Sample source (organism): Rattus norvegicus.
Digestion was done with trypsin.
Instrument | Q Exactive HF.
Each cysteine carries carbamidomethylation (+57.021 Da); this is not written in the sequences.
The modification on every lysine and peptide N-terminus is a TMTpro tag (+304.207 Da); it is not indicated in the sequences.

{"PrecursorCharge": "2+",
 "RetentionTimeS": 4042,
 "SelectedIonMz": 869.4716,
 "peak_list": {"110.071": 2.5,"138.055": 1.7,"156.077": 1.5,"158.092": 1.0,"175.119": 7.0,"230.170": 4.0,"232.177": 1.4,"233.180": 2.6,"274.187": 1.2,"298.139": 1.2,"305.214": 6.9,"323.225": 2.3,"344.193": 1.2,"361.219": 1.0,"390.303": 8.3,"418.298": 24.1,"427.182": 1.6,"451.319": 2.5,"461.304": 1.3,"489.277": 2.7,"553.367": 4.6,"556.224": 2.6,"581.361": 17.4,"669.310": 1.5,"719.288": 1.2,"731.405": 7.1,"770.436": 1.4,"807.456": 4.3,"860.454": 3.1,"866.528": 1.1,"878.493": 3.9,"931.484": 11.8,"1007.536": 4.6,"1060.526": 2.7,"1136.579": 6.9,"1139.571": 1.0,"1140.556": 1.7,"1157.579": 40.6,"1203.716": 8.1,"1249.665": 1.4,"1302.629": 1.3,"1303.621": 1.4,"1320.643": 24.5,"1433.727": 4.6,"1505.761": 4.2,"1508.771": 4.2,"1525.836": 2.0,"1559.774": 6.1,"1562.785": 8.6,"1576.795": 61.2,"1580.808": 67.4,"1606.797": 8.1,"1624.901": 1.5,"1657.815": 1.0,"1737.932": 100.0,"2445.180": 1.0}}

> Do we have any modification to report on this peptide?
No, nothing to report.

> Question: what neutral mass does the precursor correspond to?
Take the m/z, subtract 1.00728, multiply what remains by 2, and you get 1736.929 Da.

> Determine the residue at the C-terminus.
Arginine (R).

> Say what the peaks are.
precursor	1737.932
y11	1157.579
y12	1320.643
b1	418.298
b2	581.361
y9	931.484
a1	390.303
y7	731.405
y1	175.119
b7	1136.579
cleaved tag	305.214
b6	1007.536
a2	553.367
b4	807.456
b5	878.493
y8	860.454
y5	489.277
y10	1060.526
int(PEAEE)	556.224
y11-NH3	1140.556
int(PEAE)	427.182
int(PEAEEI)	669.310
b8	1249.665
y12-NH3	1303.621
y12-H2O	1302.629
y2	274.187
y3-NH3	344.193
int(PEA)	298.139
y1-NH3	158.092
y11-H2O	1139.571
y3	361.219

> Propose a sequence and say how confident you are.
1. LYPEAEEIGASVR	0.99

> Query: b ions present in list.
b1, b2, b4, b5, b6, b7 and b8.